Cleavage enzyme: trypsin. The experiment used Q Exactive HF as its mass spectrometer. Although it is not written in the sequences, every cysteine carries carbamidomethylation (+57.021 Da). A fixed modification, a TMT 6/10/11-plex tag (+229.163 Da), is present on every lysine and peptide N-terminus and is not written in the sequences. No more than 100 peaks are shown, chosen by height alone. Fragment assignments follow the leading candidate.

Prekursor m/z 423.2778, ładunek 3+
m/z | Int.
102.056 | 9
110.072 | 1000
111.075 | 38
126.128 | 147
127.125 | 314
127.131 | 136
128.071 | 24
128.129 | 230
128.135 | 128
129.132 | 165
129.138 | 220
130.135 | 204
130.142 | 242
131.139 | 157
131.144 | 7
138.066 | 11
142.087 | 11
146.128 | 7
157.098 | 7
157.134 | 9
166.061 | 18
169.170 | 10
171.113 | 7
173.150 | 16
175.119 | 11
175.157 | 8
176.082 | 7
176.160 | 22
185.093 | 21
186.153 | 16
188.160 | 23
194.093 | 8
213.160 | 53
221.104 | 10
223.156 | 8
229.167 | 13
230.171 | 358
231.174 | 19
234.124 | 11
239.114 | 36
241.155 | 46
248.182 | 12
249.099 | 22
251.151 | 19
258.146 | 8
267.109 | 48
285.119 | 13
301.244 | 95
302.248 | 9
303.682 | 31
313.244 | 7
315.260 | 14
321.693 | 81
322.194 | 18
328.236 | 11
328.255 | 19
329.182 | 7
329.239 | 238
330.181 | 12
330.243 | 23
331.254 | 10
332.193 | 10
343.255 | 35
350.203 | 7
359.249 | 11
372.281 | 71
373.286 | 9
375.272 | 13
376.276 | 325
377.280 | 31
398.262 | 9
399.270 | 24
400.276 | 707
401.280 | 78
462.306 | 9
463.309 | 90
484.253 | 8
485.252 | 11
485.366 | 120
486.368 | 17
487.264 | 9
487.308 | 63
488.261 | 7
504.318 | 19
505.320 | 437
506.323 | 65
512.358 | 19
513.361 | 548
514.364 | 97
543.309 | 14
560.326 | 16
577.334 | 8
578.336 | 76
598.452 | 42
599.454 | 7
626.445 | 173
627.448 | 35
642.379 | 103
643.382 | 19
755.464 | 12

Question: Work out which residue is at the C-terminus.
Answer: That is lysine (K).

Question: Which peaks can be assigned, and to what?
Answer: {"110.072": "H immonium", "111.075": "H immonium isotope", "126.128": "tag reporter", "127.125": "tag reporter", "127.131": "tag reporter", "128.129": "tag reporter", "128.135": "tag reporter", "129.132": "tag reporter", "129.138": "tag reporter", "130.135": "tag reporter", "130.142": "tag reporter", "131.139": "tag reporter", "131.144": "tag reporter", "223.156": "internal-LH-CO", "230.171": "tag ion", "231.174": "tag ion isotope", "239.114": "internal-HQ[+0.9840]-CO", "251.151": "internal-LH", "267.109": "internal-HQ[+0.9840]", "301.244": "a1", "302.248": "a1 isotope", "321.693": "y3 2+", "322.194": "y3 2+ isotope", "329.239": "b1", "330.243": "b1 isotope", "359.249": "y1-NH3", "372.281": "a2", "373.286": "a2 isotope", "376.276": "y1", "377.280": "y1 isotope", "400.276": "b2", "401.280": "b2 isotope", "485.366": "a3", "486.368": "a3 isotope", "487.308": "y2-H2O", "505.320": "y2", "506.323": "y2 isotope", "513.361": "b3", "514.364": "b3 isotope", "598.452": "a4", "599.454": "a4 isotope", "626.445": "b4", "627.448": "b4 isotope", "642.379": "y3", "643.382": "y3 isotope", "755.464": "y4"}

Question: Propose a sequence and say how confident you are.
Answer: VALLHQ[+0.9840]K
P(correct): 99%
Close rivals: none

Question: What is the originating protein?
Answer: Tyrosine-protein phosphatase non-receptor type 21 (Ptpn21, Q62136), residues 188 to 194.

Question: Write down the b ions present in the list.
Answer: b1, b2, b3 and b4.

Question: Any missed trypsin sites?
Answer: Missed cleavages: none.

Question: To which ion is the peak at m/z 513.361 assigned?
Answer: It is b3 at m/z 513.361: the first 3 residues (VAL), charge 1+.